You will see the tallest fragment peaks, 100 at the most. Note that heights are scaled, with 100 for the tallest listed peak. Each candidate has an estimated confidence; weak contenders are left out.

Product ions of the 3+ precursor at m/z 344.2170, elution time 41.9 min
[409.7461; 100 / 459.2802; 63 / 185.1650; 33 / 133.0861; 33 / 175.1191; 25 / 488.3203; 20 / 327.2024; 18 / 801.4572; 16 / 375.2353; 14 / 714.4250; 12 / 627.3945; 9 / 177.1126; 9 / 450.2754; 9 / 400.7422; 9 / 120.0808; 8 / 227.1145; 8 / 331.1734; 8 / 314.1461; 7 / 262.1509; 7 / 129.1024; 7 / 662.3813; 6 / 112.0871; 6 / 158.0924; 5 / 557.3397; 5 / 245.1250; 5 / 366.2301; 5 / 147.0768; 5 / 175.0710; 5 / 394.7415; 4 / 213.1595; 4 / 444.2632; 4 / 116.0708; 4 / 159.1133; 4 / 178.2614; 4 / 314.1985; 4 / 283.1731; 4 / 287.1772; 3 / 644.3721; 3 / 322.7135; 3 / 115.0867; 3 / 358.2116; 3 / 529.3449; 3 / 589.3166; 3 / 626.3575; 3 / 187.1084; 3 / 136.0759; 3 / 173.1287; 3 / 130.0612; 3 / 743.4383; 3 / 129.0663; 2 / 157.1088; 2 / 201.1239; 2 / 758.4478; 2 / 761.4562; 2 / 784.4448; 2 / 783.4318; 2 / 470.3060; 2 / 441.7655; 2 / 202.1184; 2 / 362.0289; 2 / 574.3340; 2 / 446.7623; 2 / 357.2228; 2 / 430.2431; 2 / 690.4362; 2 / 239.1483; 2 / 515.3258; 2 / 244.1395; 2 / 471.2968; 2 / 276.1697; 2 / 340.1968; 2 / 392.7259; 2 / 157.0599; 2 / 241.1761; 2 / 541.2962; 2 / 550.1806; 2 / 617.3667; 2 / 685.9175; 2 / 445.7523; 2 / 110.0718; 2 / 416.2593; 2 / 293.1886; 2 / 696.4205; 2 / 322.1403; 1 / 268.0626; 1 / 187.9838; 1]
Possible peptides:
  LVSSRILSR [almost certain]
Theoretical neutral mass: 1029.6295 Da
Share of listed intensity explained: 66%
Backbone bonds with an ion: 8 of 8
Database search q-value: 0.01
Source protein: Condensin complex subunit 3 (NCAPG, Q9BPX3)
Position in protein: 724-732
Neutral mass: 1029.629 Da
Stretches of unproven order: none
Annotated peaks:
* 112.09 = immonium R-NH3
* 147.08 = internal-SS-CO
* 157.06 = internal-SS-H2O
* 157.11 = y1-H2O
* 158.09 = y1-NH3
* 159.11 = internal-VS-CO
* 173.13 = internal-LS-CO
* 175.07 = internal-SS
* 175.12 = y1
* 185.17 = a2
* 187.11 = internal-VS
* 201.12 = internal-LS
* 213.16 = b2
* 244.14 = y2-H2O
* 245.13 = y2-NH3
* 262.15 = y2
* 314.20 = y5-NH3++
* 322.71 = y5++
* 331.17 = internal-SSR
* 357.22 = y3-H2O
* 358.21 = y3-NH3
* 366.23 = y6++
* 375.24 = y3
* 400.74 = y7-H2O++
* 409.75 = y7++
* 430.24 = internal-VSSR
* 450.28 = y8-H2O++
* 459.28 = y8++
* 470.31 = y4-H2O
* 471.30 = y4-NH3
* 488.32 = y4
* 627.39 = y5-NH3
* 714.43 = y6-NH3
* 801.46 = y7-NH3

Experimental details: The sample derives from Homo sapiens. Conditions of this sample: clinical group: acute myeloid leukemia; extract: HLA-bound peptides (immunoprecipitation). The workflow contained no protease digestion step. Fragmentation type: HCD.